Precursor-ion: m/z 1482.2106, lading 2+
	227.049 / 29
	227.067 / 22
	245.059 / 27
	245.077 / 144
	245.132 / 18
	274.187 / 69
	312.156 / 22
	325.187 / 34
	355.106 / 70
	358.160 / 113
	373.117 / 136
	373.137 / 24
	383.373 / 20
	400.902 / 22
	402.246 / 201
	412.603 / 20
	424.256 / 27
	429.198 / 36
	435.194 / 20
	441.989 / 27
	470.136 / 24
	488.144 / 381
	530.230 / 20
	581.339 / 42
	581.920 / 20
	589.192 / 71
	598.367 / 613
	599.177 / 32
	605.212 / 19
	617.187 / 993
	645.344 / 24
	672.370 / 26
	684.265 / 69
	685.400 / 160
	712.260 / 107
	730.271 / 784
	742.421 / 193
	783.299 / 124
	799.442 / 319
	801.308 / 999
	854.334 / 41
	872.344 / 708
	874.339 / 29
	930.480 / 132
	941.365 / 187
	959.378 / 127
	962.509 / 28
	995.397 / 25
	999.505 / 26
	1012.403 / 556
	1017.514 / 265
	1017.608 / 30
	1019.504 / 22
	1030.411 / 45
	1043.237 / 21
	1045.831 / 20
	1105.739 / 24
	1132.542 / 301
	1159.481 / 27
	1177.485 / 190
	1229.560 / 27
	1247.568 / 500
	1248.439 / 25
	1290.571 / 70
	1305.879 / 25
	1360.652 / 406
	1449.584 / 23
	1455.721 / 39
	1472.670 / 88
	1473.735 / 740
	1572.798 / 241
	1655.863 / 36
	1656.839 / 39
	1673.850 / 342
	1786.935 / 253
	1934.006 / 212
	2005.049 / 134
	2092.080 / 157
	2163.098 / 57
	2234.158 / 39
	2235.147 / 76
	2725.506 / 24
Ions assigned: y2 +VR = 274.19, y3 +Q = 402.25, y5 +PV = 598.37, y6 +S = 685.40, y7 +G = 742.42, y8 +G = 799.44, y9 +M = 930.48, y10 +S = 1017.51, y11 +D = 1132.54, y12 +D = 1247.57, y13 +L = 1360.65, y14 +L = 1473.74, y15 +V = 1572.80, y16 +T = 1673.85, y17 +L = 1786.94, y18 +F = 1934.01, y19 +A = 2005.05, y20 +S = 2092.08, y21 +A = 2163.10, y22 +A = 2234.16, b2 +C(pyrocam)T = 245.06, b3 +Q = 373.12, b4 +D = 488.14, b5 +E = 617.19, b6 +L = 730.27, b7 +A = 801.31, b8 +A = 872.34, b9 +S = 959.38, b10 +A = 1030.41, b11 +F = 1177.49, b12 +L = 1290.57, y5-NH3 = 581.34, y10-H2O = 999.51, y12-H2O = 1229.56, y14-H2O = 1455.72, y16-NH3 = 1656.84, b2-H2O = 227.05, b3-H2O = 355.11, b4-H2O = 470.14, b5-H2O = 599.18, b6-H2O = 712.26, b7-H2O = 783.30, b8-H2O = 854.33, b9-H2O = 941.37, b10-H2O = 1012.40, b11-H2O = 1159.48, b14-H2O = 1472.67, a5 = 589.19, int DE-H2O = 227.07, int DE = 245.08, int PVQ = 325.19, int DEL = 358.16, int QDE = 373.14, int PVQV = 424.26, int DELA = 429.20, y22 isotope = 2235.15
What it could be: {"C(pyrocam)TQDELAASAFLTVLLDDSMGGSPVQVR": "75%", "other": "25%"}
Precursor neutral mass: 2962.407 Da

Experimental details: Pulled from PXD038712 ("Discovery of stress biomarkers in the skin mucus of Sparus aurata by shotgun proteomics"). The material is from Sparus aurata. The digestion used trypsin. For these measurements the instrument was Q Exactive.